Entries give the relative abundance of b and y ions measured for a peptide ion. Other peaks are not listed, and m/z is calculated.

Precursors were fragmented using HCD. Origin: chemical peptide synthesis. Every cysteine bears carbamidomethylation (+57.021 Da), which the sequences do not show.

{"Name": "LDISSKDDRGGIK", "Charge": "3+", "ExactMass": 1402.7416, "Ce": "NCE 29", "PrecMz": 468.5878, "mzs": [147.11,229.12,265.67,323.19,342.20,374.24,380.70,444.75,488.26,530.34,531.78,572.78,588.32,629.33,645.37,645.84,759.39,760.39,888.49,975.52,1062.55,1144.56], "intensities": [130,300,90,280,20,10,20,80,270,60,999,40,799,70,150,959,90,180,20,40,50,10], "annotation": ["y1","b2","y5^2","y6^2","b3","y4","y7^2","y8^2","y9^2","y5","y10^2","b11^2","y11^2","b12^2","y6","y12^2","b7","y7","y8","y9","y10","b11"]}

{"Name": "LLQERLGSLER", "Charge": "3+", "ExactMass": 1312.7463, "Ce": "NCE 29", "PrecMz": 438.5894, "mzs": [175.12,227.18,415.75,480.27,504.28,544.30,561.30,600.84,674.38], "intensities": [50,40,40,120,10,999,40,539,20], "annotation": ["y1","b2","y7^2","y8^2","y4","y9^2","y5","y10^2","y6"]}

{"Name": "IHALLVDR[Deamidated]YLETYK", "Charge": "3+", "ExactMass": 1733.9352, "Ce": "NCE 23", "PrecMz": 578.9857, "mzs": [147.11,251.15,274.68,310.18,322.19,324.22,327.18,381.73,408.71,411.22,435.27,460.27,487.25,540.27,541.80,544.77,548.36,647.42,653.35,762.45,816.41,919.54,973.50,1082.60,1088.53], "intensities": [90,60,10,70,70,70,100,110,240,170,200,80,60,589,40,60,939,500,989,410,999,80,30,30,60], "annotation": ["y1","b2","b5^2","y2","b3","b6^2","y5^2","b7^2","y6^2","y3","b4","b8^2","y7^2","y4","b9^2","y8^2","b5","b6","y5","b7","y6","b8","y7","b9","y8"]}

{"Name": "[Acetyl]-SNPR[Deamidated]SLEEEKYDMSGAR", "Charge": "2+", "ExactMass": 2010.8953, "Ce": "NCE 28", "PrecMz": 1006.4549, "mzs": [175.12,244.09,246.16,303.18,341.15,390.21,498.23,521.25,585.26,636.28,714.33,757.84,799.34,884.91,927.44,941.93,1056.48,1185.52,1314.56,1427.65,1491.66,1514.68], "intensities": [110,90,20,110,120,170,80,709,90,380,70,639,529,999,370,120,390,480,629,340,80,939], "annotation": ["y1","b2","y2","y3","b3","y4","b4","y5","b5","y6","y12^2","y13^2","y7","y15^2","y8","y16^2","y9","y10","y11","y12","b12","y13"]}

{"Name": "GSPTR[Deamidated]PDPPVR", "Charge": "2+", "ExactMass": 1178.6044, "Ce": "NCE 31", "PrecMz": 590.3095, "mzs": [145.06,175.12,340.69,343.16,419.23,468.29,500.25,518.28,680.37,837.46,938.51], "intensities": [10,20,30,40,20,999,20,120,380,20,20], "annotation": ["b2","y1","y6^2","b4","y7^2","y4","b5","y9^2","y6","y7","y8"]}

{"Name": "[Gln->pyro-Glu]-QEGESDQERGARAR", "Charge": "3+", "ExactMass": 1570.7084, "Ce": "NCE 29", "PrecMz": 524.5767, "mzs": [175.12,241.08,265.66,298.10,343.71,408.23,427.15,472.26,514.18,529.78,573.29,629.20,637.81,663.79,666.32,699.31], "intensities": [69,299,92,115,654,34,195,804,34,356,999,23,80,80,413,92], "annotation": ["y1","b2","y5^2","b3","y6^2","y7^2","b4","y8^2","b5","y9^2","y10^2","b6","y11^2","b12^2","y12^2","b13^2"]}